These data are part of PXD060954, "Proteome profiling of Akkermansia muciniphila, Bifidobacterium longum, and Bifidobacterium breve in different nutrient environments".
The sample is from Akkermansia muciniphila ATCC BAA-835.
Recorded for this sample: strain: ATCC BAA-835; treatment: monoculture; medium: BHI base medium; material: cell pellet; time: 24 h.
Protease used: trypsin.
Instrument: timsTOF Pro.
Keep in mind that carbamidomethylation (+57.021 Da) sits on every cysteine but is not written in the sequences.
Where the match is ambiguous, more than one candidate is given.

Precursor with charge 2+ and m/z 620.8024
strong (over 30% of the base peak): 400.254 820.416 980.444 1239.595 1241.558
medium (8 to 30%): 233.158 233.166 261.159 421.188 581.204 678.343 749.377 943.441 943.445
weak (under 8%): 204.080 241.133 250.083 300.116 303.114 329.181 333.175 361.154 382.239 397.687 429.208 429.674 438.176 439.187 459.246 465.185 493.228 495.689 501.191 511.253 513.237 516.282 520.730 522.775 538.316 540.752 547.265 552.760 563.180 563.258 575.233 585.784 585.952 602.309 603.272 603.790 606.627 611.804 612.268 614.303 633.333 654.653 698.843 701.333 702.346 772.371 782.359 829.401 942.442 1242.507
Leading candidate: FICAAYDPGVK
ID confidence: almost certain, 99%
Elemental formula: C57H85N13O16S
Calculated mass: 1239.5958 Da
Intensity explained: 50%
Protein match: non-specific serine/threonine protein kinase (Amuc_1421, B2UKX1)
Protein positions: 563-573
Stretches of unproven order: Y6-D7, P8-K11
Fragment annotation: {"980.444": "y9", "400.254": "y4", "820.416": "y8", "749.377": "y7", "678.343": "y6", "421.188": "b3", "233.166": "a2", "261.159": "b2", "611.804": "prec-18(2+)", "547.265": "y10(2+)", "563.258": "b5", "382.239": "y4-18"}